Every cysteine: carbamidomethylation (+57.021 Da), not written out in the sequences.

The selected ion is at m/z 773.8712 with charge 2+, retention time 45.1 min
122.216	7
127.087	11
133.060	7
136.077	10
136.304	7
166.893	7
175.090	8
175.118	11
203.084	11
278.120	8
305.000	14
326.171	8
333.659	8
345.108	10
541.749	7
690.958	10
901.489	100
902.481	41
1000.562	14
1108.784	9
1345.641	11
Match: AMDNDVPVCVLSAR
Assignment confidence: good, 90%
Could also be: none
Formula: C63H107N19O22S2 | Mass error: -0.1 ppm | Matched intensity: 45% | Backbone bonds with an ion: 4 of 13 | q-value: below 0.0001 | Source protein: Transcriptional regulatory protein PrrA (prrA, P9WGM1) | Location: 75-88 | Measured neutral mass: 1545.728 Da | Order not shown by the fragments: A1-M2, D3-D5, P7-A13
Fragment ions: 175.09 a_2, 175.12 y_1, 203.08 b_2, 901.49 y_8, 1000.56 y_9

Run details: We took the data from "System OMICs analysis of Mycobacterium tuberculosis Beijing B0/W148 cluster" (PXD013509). Taxon: Mycobacterium tuberculosis. Cells grown statically in Middlebrook 7H9 with OADC, bead-beating lysis, SDS/DTT, 1D SDS-PAGE, in-gel trypsin digestion (fractionated or total load), C18 cleanup; nano-LC C18 with Q Exactive HF, data-dependent top-25 HCD. Experimental condition: material: cells; medium: Middlebrook 7H9 with OADC; extract: whole-cell lysate, in-gel trypsin digest. For digestion, trypsin was used.